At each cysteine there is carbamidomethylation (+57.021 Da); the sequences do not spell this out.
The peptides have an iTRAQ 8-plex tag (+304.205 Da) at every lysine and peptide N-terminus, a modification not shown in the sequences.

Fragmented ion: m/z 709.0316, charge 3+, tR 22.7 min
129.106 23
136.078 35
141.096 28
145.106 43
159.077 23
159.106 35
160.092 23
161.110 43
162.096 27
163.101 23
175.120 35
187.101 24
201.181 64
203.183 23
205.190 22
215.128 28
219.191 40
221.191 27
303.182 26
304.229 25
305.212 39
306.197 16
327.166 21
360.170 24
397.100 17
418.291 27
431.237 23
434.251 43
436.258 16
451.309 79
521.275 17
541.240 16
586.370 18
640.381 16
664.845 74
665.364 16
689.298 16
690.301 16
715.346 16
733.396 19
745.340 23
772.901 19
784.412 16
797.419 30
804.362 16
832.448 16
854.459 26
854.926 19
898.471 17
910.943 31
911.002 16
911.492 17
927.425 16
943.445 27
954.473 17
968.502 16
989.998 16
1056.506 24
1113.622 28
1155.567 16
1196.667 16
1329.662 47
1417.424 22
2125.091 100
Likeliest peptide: LYTDGVVLRDEEQQR
Estimated probability: 99%
Other candidates: none
PTMs: only the fixed ones
Formula: C84[13C]7H149N26[15N]O31
Calculated monoisotopic mass: 2124.1118 Da
Organism: Arachis hypogaea
Precursor neutral mass: 2124.073 Da
Order taken from the database: T3-D4, V6-R9, D10-E12
Assignments: 175.120 y1, 303.182 y2, 431.237 y3, 804.362 y6, 664.845 y11++, 772.901 y13++, 418.291 b1, 797.419 b4, 854.459 b5, 1056.506 y8-NH3, 1155.567 y9-NH3, 136.078 imm(Y), 305.212 whole tag

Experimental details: The sample comes from Arachis hypogaea. Recorded for this sample: run type: fraction series; material: shell; extract: high-pH reversed-phase peptide fraction; itraq channels: mixed treatment conditions. The digest was prepared with trypsin. Source instrument: TripleTOF 5600.